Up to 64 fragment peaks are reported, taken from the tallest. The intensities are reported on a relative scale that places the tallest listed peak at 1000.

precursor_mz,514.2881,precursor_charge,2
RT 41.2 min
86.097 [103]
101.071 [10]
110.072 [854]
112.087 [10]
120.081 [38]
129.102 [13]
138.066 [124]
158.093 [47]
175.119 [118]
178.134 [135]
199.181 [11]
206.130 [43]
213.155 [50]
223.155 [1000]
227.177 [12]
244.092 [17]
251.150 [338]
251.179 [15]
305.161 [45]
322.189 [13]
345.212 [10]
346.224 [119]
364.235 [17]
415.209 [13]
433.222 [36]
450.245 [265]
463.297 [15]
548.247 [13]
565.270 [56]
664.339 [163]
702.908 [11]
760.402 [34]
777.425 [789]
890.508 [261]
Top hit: HILVDQFR
Confidence in the match: secure, 99%
Calculated mass: 1026.5611 Da; Bonds covered: 7 of 7; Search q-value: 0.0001; Observed mass: 1026.562 Da
What each peak is:
- 175.12: y1
- 322.19: y2
- 450.25: y3
- 565.27: y4
- 664.34: y5
- 777.43: y6
- 890.51: y7
- 251.15: b2
- 364.24: b3
- 463.30: b4
- 158.09: y1-NH3
- 305.16: y2-NH3
- 433.22: y3-NH3
- 548.25: y4-NH3
- 760.40: y6-NH3
- 346.22: b3-H2O
- 223.16: a2
- 199.18: int IL-CO
- 227.18: int IL
- 244.09: int DQ
- 86.10: imm(L/I)
- 101.07: imm(Q)
- 110.07: imm(H)
- 112.09: imm(R-NH3)
- 120.08: imm(F)

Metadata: This sample is of Dreissena polymorpha origin. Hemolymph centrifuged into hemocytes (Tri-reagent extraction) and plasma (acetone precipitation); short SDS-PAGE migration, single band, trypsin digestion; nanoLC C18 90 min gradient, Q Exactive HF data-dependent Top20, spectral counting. The proteins had been digested by trypsin. Analysis was carried out on Q Exactive HF.